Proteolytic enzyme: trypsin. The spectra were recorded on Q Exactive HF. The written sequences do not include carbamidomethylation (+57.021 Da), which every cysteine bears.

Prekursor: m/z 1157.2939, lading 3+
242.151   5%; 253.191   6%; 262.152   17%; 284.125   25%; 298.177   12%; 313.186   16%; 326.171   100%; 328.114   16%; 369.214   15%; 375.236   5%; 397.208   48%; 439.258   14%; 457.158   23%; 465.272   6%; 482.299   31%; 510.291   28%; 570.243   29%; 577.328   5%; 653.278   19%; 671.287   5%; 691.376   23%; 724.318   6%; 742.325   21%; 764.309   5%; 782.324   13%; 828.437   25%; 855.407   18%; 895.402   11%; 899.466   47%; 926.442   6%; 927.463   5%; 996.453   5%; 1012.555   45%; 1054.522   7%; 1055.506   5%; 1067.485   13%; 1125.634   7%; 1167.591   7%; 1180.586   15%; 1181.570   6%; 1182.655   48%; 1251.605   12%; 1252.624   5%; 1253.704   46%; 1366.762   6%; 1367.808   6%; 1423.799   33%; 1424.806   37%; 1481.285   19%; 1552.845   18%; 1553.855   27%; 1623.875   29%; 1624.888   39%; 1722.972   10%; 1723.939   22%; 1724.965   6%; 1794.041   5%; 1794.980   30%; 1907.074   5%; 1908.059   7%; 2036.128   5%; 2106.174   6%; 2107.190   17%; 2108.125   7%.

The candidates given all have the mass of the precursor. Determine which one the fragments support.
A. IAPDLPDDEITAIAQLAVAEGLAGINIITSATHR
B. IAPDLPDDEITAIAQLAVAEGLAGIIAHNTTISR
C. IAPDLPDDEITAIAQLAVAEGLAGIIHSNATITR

Choice B (IAPDLPDDEITAIAQLAVAEGLAGIIAHNTTISR). Counting the matched b and y ions gives 15 for A, 21 for B and 16 for C.

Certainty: firm, 98%
Annotated peaks: 262.15 y2 | 375.24 y3 | 577.33 y5 | 691.38 y6 | 828.44 y7 | 899.47 y8 | 1012.56 y9 | 1125.63 y10 | 1182.66 y11 | 1253.70 y12 | 1366.76 y13 | 1423.80 y14 | 1552.85 y15 | 1623.88 y16 | 1722.97 y17 | 1907.07 y19 | 2106.17 y21 | 397.21 b4 | 510.29 b5 | 1180.59 b11 | 1251.61 b12 | 369.21 a4 | 482.30 a5 | 242.15 internal QL | 284.13 internal APD | 313.19 internal IAQ | 326.17 internal PDL | 328.11 internal PDD | 457.16 internal PDDE | 570.24 internal PDDEI | 653.28 internal PDLPDD | 671.29 internal PDDEIT | 1424.81 y14+i | 1553.86 y15+i | 1624.89 y16+i